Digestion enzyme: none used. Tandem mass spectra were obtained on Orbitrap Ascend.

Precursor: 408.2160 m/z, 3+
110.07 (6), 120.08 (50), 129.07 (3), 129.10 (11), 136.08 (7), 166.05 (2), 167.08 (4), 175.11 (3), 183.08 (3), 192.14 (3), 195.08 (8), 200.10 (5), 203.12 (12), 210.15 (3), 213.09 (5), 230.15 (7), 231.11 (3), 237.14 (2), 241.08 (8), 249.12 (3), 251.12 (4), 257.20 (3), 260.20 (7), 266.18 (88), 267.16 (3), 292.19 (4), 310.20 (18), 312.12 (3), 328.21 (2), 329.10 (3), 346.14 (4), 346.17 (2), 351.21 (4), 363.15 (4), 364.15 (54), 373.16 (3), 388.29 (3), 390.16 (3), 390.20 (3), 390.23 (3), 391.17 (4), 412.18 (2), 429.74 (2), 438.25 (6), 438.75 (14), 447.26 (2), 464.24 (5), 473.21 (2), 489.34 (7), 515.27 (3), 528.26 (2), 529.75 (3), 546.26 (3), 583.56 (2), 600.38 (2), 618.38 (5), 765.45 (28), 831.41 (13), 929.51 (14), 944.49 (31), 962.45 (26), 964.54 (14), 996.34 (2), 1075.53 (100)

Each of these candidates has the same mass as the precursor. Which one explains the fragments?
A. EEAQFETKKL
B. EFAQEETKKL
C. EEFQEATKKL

A, which is EEAQFETKKL. Matches (b and y ions) = 7 for A, 5 for B and 4 for C.

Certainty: 99%
Peaks accounted for: 120.08: imm F; 765.45: y6; 964.54: y8; 438.75: y7-NH3(2+); 241.08: b2-H2O; 489.34: y4; 260.20: y2; 438.25: y7-H2O(2+); 618.38: y5; 312.12: b3-H2O; 388.29: y3; 600.38: y5-H2O; 447.26: y7(2+)